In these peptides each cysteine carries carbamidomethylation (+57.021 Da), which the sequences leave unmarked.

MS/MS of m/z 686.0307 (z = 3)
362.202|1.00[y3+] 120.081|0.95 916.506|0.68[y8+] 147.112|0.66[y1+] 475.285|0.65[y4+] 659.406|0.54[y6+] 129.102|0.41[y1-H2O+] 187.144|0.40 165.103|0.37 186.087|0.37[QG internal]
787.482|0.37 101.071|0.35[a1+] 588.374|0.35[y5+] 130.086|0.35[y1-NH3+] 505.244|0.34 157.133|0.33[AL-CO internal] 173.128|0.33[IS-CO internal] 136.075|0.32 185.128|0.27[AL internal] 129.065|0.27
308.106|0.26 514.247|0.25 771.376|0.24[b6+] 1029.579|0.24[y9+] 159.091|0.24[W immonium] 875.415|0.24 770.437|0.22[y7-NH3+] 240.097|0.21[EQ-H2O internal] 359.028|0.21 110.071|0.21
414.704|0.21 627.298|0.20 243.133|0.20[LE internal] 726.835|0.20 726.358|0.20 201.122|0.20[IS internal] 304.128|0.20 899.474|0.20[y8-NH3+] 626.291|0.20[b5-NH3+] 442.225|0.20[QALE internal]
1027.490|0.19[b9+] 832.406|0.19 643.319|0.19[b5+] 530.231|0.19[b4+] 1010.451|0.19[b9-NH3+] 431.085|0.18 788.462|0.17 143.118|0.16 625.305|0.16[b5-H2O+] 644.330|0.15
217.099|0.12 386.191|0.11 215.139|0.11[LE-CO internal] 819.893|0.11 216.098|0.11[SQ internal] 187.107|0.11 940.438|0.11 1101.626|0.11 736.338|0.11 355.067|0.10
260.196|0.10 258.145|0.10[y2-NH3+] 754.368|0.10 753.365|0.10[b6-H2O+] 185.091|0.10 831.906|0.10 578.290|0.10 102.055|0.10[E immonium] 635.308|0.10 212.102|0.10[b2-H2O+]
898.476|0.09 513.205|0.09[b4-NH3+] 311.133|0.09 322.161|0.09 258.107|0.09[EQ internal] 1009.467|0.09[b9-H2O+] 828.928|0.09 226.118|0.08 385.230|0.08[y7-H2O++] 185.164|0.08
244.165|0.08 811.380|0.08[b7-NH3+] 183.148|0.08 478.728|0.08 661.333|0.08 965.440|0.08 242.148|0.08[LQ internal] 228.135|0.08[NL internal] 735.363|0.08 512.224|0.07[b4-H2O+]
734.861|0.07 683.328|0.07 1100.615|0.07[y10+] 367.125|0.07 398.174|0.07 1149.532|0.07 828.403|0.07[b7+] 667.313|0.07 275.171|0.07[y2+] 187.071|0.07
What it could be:
1. QTWNLQGQALEQAIISQK - 0.99
Elemental formula: C90H146N26O29
Precursor mass error: -2.3 ppm
Protein match: Tyrosine-protein kinase SYK (SYK, P43405)
Protein's organism: Homo sapiens

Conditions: The origin of the sample is Homo sapiens. Conditions of this sample: material: colorectal tissue, microdissected cells (FFPE); clinical group: normal mucosa. The digesting enzyme was trypsin. Fragmentation was carried out by HCD.